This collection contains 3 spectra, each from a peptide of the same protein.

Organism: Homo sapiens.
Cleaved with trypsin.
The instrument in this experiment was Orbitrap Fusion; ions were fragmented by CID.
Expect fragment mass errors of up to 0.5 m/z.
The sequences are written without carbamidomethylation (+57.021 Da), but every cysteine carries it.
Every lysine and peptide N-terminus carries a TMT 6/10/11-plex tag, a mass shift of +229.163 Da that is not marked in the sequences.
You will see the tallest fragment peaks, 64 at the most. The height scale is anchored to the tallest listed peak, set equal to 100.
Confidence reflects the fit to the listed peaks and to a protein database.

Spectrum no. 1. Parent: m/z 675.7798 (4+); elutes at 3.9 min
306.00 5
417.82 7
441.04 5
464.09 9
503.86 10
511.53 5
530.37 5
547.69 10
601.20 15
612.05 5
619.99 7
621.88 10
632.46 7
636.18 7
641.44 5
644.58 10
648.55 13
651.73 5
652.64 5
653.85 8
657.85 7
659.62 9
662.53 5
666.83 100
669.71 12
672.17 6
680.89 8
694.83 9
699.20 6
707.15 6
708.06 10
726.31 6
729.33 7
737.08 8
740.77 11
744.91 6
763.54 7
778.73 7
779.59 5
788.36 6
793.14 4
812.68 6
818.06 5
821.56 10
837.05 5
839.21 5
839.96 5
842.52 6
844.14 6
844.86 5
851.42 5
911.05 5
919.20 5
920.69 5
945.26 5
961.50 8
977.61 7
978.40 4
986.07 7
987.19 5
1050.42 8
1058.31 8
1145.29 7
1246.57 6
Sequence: STGHGGHCTNCQDNTDGAHCER
Certainty: 99%
Competing matches: none found
Annotated peaks:
y3 464.09
y4 601.20
y5 672.17
y6 729.33
y8 945.26
y11²⁺ 651.73
b6 726.31
b13²⁺ 821.56
b18²⁺ 1050.42

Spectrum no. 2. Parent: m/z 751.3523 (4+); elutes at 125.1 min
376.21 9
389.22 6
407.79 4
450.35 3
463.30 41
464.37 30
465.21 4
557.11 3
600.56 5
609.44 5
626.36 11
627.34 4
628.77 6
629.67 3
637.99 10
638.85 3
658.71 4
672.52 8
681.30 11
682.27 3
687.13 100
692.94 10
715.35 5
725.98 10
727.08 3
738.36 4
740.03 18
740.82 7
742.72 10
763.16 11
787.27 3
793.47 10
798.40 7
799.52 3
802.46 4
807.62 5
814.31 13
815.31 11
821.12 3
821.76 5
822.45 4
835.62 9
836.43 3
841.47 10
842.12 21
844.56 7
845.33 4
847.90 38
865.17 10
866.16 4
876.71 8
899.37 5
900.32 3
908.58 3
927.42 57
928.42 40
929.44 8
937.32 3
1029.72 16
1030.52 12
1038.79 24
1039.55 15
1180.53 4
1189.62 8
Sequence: EDGPWIPYQYYSGSCENTYSK
Certainty: 99%
Competing matches: none found
Annotated peaks:
y1 376.21
y2 463.30
y3 626.36
y5 841.47
y9²⁺ 637.99
y10²⁺ 681.30
y11²⁺ 763.16
y12²⁺ 844.56
y13²⁺ 908.58
y15²⁺ 1038.79
b5 814.31
b6 927.42
b10²⁺ 740.03
b12²⁺ 865.17
y3 iso1 627.34
b6 iso1 928.42

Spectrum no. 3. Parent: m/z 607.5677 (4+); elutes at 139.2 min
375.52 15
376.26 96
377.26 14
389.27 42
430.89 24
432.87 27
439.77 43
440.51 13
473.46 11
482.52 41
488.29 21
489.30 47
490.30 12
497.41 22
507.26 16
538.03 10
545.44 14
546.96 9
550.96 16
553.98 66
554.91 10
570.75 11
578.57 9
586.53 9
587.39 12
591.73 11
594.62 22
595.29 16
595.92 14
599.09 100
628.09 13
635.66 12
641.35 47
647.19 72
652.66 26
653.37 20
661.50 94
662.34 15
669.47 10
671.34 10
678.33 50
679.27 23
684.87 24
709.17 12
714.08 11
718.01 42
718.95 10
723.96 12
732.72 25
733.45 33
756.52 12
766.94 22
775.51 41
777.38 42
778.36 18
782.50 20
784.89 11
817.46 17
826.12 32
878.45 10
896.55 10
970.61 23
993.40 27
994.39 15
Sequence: TFAEVTDLDNEVNNM[Oxidation]LK
Certainty: 99%
Competing matches: none found
Annotated peaks:
y1 376.26
y2 489.30
y5²⁺ 432.87
y9²⁺ 661.50
y10²⁺ 718.01
y11²⁺ 775.51
y12²⁺ 826.12
b4 678.33
b5 777.38
b6 878.45
b7 993.40
b8²⁺ 553.98
b11²⁺ 732.72
b12²⁺ 782.50
b14²⁺ 896.55
y1 iso1 377.26
y2 iso1 490.30
b4 iso1 679.27
b5 iso1 778.36
b7 iso1 994.39

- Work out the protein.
  Laminin subunit gamma-1 (LAMC1, P11047).